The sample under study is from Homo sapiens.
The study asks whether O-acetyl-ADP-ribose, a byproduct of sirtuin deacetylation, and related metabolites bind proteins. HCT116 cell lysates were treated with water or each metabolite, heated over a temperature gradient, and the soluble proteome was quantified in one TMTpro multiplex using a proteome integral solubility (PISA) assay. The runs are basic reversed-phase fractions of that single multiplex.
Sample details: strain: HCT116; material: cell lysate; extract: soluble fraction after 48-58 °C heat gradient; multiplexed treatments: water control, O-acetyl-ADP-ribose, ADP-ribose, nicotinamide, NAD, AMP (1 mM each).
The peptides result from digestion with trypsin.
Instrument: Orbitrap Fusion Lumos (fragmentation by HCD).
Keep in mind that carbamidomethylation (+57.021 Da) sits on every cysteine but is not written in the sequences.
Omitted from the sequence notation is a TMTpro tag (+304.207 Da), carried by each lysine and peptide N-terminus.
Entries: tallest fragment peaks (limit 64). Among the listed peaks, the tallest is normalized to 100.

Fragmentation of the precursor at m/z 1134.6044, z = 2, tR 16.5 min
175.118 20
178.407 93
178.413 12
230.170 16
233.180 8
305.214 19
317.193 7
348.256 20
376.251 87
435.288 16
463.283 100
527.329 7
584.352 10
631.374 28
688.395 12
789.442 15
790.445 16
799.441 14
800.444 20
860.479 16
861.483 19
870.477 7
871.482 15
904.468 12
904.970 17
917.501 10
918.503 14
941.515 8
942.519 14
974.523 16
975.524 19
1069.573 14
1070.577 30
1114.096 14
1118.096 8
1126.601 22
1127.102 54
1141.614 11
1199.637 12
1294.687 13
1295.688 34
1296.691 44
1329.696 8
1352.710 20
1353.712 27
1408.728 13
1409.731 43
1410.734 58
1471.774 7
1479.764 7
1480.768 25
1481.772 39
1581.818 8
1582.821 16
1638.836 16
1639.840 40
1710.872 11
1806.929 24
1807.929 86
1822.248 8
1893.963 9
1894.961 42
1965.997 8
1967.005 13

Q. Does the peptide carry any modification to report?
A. No reportable modification.

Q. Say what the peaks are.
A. {"175.118": "y1", "305.214": "cleaved tag", "317.193": "y3", "348.256": "a1", "376.251": "b1", "435.288": "a2", "463.283": "b2", "527.329": "y5", "584.352": "y6", "631.374": "b4", "688.395": "b5", "789.442": "b6", "790.445": "b6 iso1", "799.441": "y9", "860.479": "b7", "870.477": "y10", "917.501": "b8", "941.515": "y11", "974.523": "b9", "975.524": "b9 iso1", "1069.573": "y13", "1199.637": "b12", "1294.687": "y16", "1408.728": "y18", "1479.764": "y19"}

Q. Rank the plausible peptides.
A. ASPAGTAGGPGAGAAAGGTGPLAAR
Certainty: confident

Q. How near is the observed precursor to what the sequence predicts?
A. The theoretical value, m/z 1134.6044, yields a relative error of 0.0 ppm.

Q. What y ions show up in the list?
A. y1, y3, y5, y6, y9, y10, y11, y13, y16, y18 and y19.